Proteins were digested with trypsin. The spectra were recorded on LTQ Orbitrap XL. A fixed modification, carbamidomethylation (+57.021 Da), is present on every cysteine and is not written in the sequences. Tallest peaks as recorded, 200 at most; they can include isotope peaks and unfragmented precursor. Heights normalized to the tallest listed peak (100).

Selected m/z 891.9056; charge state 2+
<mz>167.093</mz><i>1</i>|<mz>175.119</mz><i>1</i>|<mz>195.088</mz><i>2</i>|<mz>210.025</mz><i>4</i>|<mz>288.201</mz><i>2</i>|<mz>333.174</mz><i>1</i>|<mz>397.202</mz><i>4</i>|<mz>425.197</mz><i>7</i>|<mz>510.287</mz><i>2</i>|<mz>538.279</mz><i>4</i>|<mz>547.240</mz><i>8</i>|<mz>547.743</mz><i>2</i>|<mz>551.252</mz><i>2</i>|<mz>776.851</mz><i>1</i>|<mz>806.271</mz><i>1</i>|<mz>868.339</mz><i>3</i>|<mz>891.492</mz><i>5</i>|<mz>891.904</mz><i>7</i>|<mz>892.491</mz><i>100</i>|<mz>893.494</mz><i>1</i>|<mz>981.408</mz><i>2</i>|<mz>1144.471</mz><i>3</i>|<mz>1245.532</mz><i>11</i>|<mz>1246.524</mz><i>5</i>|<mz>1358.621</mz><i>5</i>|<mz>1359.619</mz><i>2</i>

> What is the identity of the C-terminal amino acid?
The residue is lysine (K).

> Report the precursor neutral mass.
That works out to 1781.797 Da: (m/z − 1.00728) × 2.

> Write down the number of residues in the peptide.
Peptide length = 16 residues.

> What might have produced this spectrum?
{"MVGHITYLSDDSMGEK": 0.99}

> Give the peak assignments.
167.09 int. GH-CO | 195.09 int. GH | 333.17 y3 | 397.20 a4 | 425.20 b4 | 510.29 a5 | 538.28 b5 | 551.25 y5 | 776.85 y14++ | 868.34 y8 | 891.90 prec++ | 981.41 y9 | 1144.47 y10 | 1245.53 y11 | 1246.52 y11 13C | 1358.62 y12 | 1359.62 y12 13C

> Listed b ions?
b4 and b5.